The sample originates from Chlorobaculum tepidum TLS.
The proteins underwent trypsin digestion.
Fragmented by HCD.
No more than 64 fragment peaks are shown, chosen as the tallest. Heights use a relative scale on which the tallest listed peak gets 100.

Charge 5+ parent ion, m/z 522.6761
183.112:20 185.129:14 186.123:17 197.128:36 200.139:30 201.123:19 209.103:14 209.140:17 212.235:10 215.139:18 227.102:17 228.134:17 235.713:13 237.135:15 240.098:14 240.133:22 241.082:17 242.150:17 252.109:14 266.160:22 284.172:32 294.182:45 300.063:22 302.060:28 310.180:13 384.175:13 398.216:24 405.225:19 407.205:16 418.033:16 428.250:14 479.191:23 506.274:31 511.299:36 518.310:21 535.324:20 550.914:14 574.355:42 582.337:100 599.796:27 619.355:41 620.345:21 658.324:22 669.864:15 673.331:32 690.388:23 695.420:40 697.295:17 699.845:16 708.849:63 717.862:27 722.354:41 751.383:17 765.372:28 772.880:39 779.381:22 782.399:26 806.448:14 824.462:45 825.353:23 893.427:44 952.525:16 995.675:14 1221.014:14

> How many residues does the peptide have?
A total of 23 residues.

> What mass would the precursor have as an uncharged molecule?
Computed: 2608.344 Da. Method: (m/z − 1.00728) × 5.

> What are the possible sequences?
TPAHVLTPEHDFAQIQELALNHK (confident)

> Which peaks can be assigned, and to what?
a3 242.150
y2-H2O 266.160
y2 284.172
b6²⁺ 310.180
y3 398.216
internal PAHV 405.225
b4 407.205
internal PEHD 479.191
b5 506.274
y4 511.299
internal PAHVL 518.310
y5 582.337
b11²⁺ 599.796
b6 619.355
b12²⁺ 673.331
y6 695.420
internal PEHDFA 697.295
b13-H2O²⁺ 699.845
b13²⁺ 708.849
b14²⁺ 772.880
y7-H2O 806.448
y7 824.462
y8 952.525

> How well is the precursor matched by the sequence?
Against the calculated m/z of 522.6752, the error is +1.7 ppm.

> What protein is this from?
Peptidyl-prolyl cis-trans isomerase SurA (surA, Q8KAA2), residues 392 to 414.